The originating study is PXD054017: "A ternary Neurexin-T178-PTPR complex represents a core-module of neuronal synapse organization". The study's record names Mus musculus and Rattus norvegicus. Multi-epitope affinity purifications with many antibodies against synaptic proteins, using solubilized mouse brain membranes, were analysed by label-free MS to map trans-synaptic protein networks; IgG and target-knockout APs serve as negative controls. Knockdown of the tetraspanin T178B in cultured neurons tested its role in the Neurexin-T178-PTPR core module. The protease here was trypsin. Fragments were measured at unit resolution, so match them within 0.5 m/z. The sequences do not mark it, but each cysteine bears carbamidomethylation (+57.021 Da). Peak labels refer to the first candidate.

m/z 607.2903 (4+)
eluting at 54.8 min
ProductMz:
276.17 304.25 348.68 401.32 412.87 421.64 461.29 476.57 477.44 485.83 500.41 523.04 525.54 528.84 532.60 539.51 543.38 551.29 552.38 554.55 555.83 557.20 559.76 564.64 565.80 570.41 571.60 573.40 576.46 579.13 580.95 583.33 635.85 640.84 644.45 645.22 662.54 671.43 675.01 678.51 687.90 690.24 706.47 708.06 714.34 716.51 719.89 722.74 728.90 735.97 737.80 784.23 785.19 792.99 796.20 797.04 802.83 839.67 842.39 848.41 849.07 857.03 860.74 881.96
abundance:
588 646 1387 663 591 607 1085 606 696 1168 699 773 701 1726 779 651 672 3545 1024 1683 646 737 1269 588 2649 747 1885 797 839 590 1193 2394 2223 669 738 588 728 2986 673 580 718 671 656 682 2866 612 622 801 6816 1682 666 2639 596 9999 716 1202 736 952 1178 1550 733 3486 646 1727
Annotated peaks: 304.25 (y2 +ER) | 551.29 (y4 +SC) | 461.29 (y7++ +KEL) | 554.55 (y8++ +W) | 635.85 (y9++ +Y) | 671.43 (y10++ +A) | 728.90 (y11++ +D) | 792.99 (y12++ +Q) | 857.03 (y13++ +Q) | 714.34 (b6) | 842.39 (b7 +Q) | 485.83 (b8++ +Q) | 543.38 (b9++ +D) | 881.96 (b14++) | 583.33 (b5-H2O) | 552.38 (y4 isotope)
Rank 1: DRDITLQQDAYWKELSCER
Assignment confidence: very strong
Elemental formula: C103H160N30O36S | Theoretical neutral mass: 2425.1332 Da | Error: -0.5 ppm | Explained intensity: 50% | Protein match: Microtubule-associated protein 1A (Map1a, Q9QYR6) | Protein positions: 1658-1676 | Protein's organism: Mus musculus | Neutral mass: 2425.132 Da